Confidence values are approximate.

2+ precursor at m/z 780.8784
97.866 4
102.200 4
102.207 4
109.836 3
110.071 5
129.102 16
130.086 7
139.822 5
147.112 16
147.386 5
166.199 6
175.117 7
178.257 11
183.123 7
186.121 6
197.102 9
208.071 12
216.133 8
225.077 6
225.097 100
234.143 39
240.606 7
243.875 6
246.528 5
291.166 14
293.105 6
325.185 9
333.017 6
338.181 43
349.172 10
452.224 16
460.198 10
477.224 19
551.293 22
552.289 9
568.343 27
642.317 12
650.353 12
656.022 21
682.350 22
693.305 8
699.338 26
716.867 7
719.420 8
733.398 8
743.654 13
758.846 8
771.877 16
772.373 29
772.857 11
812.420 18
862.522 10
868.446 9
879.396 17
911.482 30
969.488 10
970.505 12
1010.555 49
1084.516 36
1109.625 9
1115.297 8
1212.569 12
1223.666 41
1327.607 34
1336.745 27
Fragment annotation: 147.11 y1 +K | 234.14 y2 +S | 349.17 y3 +D | 477.22 y4 +Q | 693.31 y6 +TD | 879.40 y8 +SV | 183.12 b1 +[+26.0157]-R | 682.35 b6 | 868.45 b8 +SV | 969.49 b9 +T | 1084.52 b10 +D | 1212.57 b11 +Q | 1327.61 b12 +D | 129.10 y1-18 | 130.09 y1-17 | 216.13 y2-18 | 460.20 y4-17 | 771.88 p-18^2 | 772.37 p-17^2
Peptide: [+26.0157]-RDGVLDSVTDQDSK
Match confidence: moderate
Lower-ranked matches: none
Precursor neutral mass: 1559.742 Da

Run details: Sample conditions: organism: Saccharomyces cerevisiae. Protein cleavage by trypsin. The technique used to fragment the peptides was HCD.